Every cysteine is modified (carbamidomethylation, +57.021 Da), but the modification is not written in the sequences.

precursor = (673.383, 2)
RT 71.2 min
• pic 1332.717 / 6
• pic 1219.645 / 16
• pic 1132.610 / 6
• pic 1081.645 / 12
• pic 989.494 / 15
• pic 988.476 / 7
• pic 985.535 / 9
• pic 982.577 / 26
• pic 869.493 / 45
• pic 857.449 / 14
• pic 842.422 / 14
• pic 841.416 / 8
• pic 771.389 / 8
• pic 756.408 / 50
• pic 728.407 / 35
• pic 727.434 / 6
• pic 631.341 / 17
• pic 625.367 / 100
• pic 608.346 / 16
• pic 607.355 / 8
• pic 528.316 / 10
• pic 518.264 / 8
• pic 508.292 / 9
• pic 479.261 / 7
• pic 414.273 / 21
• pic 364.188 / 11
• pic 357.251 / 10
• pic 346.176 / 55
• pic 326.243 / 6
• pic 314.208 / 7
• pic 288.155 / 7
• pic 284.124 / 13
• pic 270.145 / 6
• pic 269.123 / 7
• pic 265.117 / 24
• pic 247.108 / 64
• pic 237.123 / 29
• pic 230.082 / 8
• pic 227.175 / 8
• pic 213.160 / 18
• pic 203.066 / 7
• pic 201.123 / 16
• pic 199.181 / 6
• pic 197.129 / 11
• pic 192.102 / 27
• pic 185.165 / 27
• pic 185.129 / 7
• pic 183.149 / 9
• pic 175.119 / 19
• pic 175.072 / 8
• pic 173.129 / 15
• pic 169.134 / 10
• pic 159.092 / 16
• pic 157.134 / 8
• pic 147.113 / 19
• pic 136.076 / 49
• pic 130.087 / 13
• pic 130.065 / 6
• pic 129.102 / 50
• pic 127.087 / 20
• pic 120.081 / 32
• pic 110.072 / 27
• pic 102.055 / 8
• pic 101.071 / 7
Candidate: YTVILMPNGPLK
Match confidence: 99%
Modified residues: none
Calculated mass: 1344.7475 Da
Share of listed intensity explained: 62%
From protein: Uncharacterized protein (DPMN_031732, A0A9D4M0H8)
Protein positions: 18-29
Precursor neutral mass: 1344.751 Da
Order taken from the database: Y1-T2, P10-L11
Fragment matches:
129.102	y1-H2O
130.087	y1-NH3
136.076	imm(Y)
147.113	y1
173.129	internal-TV-CO
185.165	internal-VI-CO
199.181	internal-IL-CO
201.123	internal-TV
213.160	internal-VI
227.175	internal-IL
237.123	a2
247.108	b2-H2O
265.117	b2
269.123	internal-PNG
314.208	internal-TVI
326.243	internal-VIL
346.176	b3-H2O
357.251	y3
364.188	b3
414.273	y4
479.261	internal-PNGPL
528.316	y5
608.346	y6-NH3
625.367	y6
756.408	y7
869.493	y8
982.577	y9
1081.645	y10

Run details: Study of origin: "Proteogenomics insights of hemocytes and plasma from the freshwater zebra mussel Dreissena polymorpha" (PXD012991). Origin (species): Dreissena polymorpha. Proteins run briefly into SDS-PAGE, excised as a single band, trypsin digested; peptides analysed by LC-MS/MS on a Q Exactive HF. Protease for the digest: trypsin.